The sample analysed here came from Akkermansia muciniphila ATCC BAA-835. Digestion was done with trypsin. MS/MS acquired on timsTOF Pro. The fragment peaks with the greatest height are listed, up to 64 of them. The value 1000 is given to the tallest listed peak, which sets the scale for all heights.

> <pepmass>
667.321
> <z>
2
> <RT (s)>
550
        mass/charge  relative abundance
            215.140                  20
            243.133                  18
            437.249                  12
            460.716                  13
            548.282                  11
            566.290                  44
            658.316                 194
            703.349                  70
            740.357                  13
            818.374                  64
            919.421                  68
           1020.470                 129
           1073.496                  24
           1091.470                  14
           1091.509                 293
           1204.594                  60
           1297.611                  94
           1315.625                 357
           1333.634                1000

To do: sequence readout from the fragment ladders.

With a charge of 2+, the precursor at m/z 667.321 amounts to 1332.627 Da as a neutral molecule.

y fragments, read from the C-terminus, starting with one water and one proton (19.018):
y? 437.249: +418.231 = a gap of unknown composition
y? 566.290: +129.041 = E
y? 703.349: +137.059 = H
y? 818.374: +115.025 = D
y? 919.421: +101.047 = T
y? 1020.470: +101.049 = T
y? 1091.509: +71.039 = A
y? 1204.594: +113.085 = L/I
Gap from the last y ion to MH+: 129.04 = E

Together the steps give ELATTDHE<418.231>, with each open stretch written as its mass. Leu and Ile weigh the same, so both are written L.

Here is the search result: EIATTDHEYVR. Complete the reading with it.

Gap 418.231 -> YVR (418.233)
Whole peptide: calculated 1332.631 Da, measured 1332.627.

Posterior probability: 99%
Peak identities:
1333.634	prec
1091.509	y9
658.316	prec-18^2+
1020.470	y8
703.349	y5
919.421	y7
818.374	y6
1204.594	y10
566.290	y4
1073.496	y9-18
215.140	a2
243.133	b2
437.249	y3
548.282	y4-18